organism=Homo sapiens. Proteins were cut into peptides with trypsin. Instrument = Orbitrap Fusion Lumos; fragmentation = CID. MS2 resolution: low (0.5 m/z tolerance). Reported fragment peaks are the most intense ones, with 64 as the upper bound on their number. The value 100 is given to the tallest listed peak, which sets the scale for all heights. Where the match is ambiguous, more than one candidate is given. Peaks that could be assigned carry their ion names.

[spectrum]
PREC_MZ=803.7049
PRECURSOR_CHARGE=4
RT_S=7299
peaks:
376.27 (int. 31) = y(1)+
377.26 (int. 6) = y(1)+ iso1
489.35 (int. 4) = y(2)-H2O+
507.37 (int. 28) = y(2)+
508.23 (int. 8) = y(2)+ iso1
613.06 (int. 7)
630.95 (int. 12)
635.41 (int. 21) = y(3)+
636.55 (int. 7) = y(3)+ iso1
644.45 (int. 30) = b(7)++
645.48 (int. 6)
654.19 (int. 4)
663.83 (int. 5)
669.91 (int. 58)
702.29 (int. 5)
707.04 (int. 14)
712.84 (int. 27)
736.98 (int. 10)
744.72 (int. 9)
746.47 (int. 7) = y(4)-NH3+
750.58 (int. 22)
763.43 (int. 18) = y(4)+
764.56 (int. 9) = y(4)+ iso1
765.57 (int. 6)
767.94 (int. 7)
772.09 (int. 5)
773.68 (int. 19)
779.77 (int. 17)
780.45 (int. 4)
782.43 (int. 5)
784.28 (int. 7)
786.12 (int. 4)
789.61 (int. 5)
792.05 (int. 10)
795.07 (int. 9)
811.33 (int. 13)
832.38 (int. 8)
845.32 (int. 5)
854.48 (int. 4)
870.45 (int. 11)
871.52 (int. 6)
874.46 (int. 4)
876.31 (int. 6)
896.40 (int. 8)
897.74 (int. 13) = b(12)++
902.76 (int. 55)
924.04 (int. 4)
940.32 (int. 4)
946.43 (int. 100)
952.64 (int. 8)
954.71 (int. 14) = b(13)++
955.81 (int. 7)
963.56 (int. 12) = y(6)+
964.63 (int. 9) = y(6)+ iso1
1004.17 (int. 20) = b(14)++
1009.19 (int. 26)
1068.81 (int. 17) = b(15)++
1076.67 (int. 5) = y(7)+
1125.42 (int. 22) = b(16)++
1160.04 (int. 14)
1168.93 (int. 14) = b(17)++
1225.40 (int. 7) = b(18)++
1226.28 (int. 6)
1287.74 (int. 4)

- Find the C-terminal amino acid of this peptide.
  That is lysine (K).

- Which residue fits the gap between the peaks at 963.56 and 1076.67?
  The step is 113.11; leucine or isoleucine (L/I) has residue mass 113.08 and matches it.

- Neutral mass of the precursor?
  3210.790 Da, i.e. (m/z − 1.00728) × 4.

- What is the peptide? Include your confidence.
  [TMT6plex]-VK[TMT6plex]PVFEEPPNPTNVEISLQQMK[TMT6plex] [0.99]

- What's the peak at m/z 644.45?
  m/z 644.45 corresponds to b(7)++, i.e. the first 7 residues (VKPVFEE), charge 2+.

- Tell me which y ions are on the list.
  y1, y2, y3, y4, y6 and y7.